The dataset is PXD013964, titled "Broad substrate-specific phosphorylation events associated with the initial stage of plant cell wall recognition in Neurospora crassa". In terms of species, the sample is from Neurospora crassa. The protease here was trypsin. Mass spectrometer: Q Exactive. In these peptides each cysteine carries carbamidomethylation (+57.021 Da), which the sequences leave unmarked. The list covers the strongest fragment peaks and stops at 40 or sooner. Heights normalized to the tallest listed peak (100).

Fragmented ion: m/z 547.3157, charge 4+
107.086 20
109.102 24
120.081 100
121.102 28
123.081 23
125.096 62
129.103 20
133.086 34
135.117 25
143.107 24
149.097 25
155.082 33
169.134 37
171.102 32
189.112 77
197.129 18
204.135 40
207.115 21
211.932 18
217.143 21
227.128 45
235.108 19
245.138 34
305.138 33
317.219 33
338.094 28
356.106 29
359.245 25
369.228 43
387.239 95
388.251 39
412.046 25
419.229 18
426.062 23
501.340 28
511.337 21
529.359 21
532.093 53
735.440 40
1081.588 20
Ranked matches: {"EAGFQTRPVLVGPVSFLALGK": 0.90}
Modified residues: none
Molecular formula: C102H164N26O27
Monoisotopic mass: 2185.2259 Da
Precursor error: +3.5 ppm
Intensity explained: 22%
Backbone bonds with an ion: 4 of 20
From protein: 5-methyltetrahydropteroyltriglutamate--homocysteine S-methyltransferase (met-8, Q1K5P6)
Position in protein: 151-171
Species: Neurospora crassa
Assigned peaks:
  120.08 imm. F
  204.14 y2
  735.44 y7
  317.22 y3
  501.34 y5
  129.10 y1-H2O
  1081.59 b10-H2O
  419.23 SFLA internal